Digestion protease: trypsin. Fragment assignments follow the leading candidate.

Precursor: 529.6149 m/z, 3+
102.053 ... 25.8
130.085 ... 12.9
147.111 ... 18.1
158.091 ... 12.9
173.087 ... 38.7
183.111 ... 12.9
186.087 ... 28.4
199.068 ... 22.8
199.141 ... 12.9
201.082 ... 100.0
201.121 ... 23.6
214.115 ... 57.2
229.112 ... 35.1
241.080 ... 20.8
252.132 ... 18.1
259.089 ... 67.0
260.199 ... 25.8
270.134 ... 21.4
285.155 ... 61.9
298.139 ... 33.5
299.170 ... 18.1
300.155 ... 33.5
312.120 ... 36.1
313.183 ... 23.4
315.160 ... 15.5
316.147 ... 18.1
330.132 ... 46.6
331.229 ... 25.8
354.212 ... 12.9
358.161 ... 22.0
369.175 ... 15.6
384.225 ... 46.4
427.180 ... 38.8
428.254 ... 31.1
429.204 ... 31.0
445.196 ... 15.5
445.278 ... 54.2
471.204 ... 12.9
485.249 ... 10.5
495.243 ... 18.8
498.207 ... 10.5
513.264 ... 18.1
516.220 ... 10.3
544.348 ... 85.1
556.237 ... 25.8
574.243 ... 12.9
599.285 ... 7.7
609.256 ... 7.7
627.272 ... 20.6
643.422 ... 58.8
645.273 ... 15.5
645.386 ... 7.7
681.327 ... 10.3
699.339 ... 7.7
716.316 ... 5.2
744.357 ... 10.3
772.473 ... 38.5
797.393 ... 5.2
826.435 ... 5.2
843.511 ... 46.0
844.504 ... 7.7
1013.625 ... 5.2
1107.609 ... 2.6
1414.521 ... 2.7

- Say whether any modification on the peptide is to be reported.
  Negative.

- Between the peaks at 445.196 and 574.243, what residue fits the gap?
  Spacing 129.047 -> glutamate (E), residue mass 129.043.

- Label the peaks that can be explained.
  a1+ 102.053 | y1-NH3+ 130.085 | y1+ 147.111 | internal-NA-CO 158.091 | internal-NA 186.087 | b2-H2O+ 199.068 | internal-EE-H2O 241.080 | internal-EE 259.089 | y2+ 260.199 | internal-VNA 285.155 | b3-H2O+ 298.139 | internal-NAL 299.170 | internal-EAV 300.155 | internal-EEA-H2O 312.120 | b3+ 316.147 | internal-EEA 330.132 | y3+ 331.229 | internal-VEE 358.161 | internal-VVNA 384.225 | b4-H2O+ 427.180 | y4-NH3+ 428.254 | internal-VEEA 429.204 | b4+ 445.196 | y4+ 445.278 | y5+ 544.348 | b5-H2O+ 556.237 | b5+ 574.243 | b6-H2O+ 627.272 | y6+ 643.422 | b6+ 645.273 | b7+ 744.357 | y7+ 772.473 | b8-H2O+ 797.393 | y8-NH3+ 826.435 | y8+ 843.511 | y8+ M+1 844.504 | y10+ 1013.625

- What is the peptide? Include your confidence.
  {"ESVEEAVAEVVNALK": "high, 99%"}

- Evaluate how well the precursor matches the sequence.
  Calculated m/z: 529.6139; error: +1.9 ppm.